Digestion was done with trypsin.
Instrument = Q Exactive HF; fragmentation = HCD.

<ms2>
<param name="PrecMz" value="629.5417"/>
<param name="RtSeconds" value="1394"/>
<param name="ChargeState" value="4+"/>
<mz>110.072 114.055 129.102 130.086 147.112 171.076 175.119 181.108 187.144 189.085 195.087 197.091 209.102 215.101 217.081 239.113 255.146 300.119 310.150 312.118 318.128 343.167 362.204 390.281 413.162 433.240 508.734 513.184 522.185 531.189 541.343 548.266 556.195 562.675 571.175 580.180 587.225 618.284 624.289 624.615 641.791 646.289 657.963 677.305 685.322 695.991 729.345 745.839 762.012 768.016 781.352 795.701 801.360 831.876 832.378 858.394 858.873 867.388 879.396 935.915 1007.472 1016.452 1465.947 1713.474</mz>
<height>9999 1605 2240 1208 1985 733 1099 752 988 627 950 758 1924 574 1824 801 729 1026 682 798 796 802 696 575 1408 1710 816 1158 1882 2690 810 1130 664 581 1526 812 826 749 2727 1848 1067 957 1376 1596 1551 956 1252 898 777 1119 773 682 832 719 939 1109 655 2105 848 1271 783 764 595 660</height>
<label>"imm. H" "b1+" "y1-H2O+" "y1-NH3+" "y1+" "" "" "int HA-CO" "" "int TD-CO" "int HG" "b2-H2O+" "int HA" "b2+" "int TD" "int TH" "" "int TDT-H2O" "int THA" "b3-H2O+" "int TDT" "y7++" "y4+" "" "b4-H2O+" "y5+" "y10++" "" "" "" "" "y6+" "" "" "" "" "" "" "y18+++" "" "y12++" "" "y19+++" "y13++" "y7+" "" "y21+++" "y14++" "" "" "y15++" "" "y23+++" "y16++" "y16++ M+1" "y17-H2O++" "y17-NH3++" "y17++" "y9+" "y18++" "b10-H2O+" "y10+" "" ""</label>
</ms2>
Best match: (ac)-ATDTLTHATAHAHEHGHHDAGGTK - near certain
Theoretical neutral mass: 2514.1385 Da | Precursor mass error: -0.3 ppm | Bond coverage: 18 of 23 | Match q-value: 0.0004